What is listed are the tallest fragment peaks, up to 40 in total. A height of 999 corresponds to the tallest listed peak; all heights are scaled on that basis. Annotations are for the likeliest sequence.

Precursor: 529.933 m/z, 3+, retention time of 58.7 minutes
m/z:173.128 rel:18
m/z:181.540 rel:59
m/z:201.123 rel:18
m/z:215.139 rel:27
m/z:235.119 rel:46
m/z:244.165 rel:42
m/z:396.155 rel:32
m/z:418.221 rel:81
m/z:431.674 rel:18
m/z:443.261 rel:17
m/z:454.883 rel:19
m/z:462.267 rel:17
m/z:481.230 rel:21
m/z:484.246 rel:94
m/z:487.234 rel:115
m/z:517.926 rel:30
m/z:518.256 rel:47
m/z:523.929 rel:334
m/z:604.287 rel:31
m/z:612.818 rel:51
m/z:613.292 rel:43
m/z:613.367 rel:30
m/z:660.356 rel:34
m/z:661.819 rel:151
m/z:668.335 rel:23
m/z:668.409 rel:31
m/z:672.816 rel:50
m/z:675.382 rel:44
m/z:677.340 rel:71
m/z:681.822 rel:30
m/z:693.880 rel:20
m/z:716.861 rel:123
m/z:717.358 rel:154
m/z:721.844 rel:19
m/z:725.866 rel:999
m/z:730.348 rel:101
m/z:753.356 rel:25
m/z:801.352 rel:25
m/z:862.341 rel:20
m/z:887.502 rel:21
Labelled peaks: b2 at 235.119 | y2 at 244.165 | b6 2+ at 396.155 | b7 2+ at 431.674 | y4 at 443.261 | y13 3+ at 484.246 | precursor-H2O 3+ at 523.929 | y11 2+ at 612.818 | y6 at 613.367 | y12-H2O 2+ at 668.335 | b12 2+ at 672.816 | y12 2+ at 677.340 | y13-H2O 2+ at 716.861 | y13-NH3 2+ at 717.358 | y13 2+ at 725.866 | b7 at 862.341
Hits:
- HPELFEALGIAQPK plus a calcium ion in place of two protons (+37.947 Da), site not determined 0.90
Organism: Homo sapiens
Neutral mass: 1586.777 Da

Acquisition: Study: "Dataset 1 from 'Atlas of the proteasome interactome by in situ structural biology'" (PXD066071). The sample analysed here came from Homo sapiens. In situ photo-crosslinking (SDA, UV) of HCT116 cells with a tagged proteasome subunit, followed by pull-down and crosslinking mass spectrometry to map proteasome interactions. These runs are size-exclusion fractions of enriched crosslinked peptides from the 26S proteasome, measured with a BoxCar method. The sample: treatment: in situ SDA crosslinking with UV; fraction: SEC fraction 9. Cleaved with trypsin. Measurements were performed with Orbitrap Eclipse as the instrument.